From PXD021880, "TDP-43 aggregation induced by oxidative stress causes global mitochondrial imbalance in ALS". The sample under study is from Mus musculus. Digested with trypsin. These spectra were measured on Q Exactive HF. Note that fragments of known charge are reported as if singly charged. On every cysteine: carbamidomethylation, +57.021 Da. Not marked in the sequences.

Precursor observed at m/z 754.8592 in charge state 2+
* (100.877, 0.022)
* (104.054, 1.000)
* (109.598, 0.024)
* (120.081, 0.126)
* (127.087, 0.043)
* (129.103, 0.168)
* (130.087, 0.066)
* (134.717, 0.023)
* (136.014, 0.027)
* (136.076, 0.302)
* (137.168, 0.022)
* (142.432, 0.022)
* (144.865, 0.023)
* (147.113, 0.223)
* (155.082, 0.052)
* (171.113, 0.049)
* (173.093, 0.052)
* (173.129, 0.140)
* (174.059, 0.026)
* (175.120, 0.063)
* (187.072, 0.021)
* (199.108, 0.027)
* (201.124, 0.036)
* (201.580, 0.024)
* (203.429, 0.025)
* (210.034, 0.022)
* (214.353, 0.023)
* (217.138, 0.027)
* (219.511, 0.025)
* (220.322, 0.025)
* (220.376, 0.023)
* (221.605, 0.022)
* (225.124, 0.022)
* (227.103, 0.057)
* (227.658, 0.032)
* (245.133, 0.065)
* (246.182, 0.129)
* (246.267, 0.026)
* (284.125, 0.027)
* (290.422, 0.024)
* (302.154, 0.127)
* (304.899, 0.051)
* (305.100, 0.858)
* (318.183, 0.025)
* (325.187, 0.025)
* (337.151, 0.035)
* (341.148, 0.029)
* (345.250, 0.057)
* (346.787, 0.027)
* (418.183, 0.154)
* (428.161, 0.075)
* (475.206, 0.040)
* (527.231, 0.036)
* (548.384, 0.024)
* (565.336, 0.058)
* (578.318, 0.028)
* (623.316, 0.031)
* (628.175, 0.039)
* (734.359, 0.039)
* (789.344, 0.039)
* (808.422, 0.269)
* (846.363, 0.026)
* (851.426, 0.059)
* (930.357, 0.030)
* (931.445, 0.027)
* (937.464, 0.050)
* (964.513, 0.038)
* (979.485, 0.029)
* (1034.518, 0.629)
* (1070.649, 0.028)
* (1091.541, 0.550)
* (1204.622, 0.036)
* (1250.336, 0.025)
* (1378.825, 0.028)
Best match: (+42.01)-MMLGPEGGEGYVVK (0.99)
Mods: acetylation on the N-terminus; Formula: C66H105N15O21S2; Monoisotopic mass: 1507.7051 Da; Backbone bonds with an ion: 10 of 13; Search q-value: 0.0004; Observed mass: 1507.704 Da; Stretches of unproven order: G7-E9, G10-Y11
Assigned peaks: Imm-M at 104.054, int(GP-CO) at 127.087, y1-H2O at 129.103, y1-NH3 at 130.087, Imm-Y at 136.076, y1 at 147.113, int(GP) at 155.082, int(LG) at 171.113, b1 at 174.059, int(EG) at 187.072, int(PE-CO) at 199.108, int(ML-CO) at 217.138, int(PE) at 227.103, int(ML) at 245.133, y2 at 246.182, int(GPE) at 284.125, int(MLG) at 302.154, b2 at 305.100, int(GPEG) at 341.148, y3 at 345.250, b3 at 418.183, b4 at 475.206, y5 at 565.336, y8 at 808.422, y9 at 937.464, y10 at 1034.518, y11 at 1091.541, y12 at 1204.622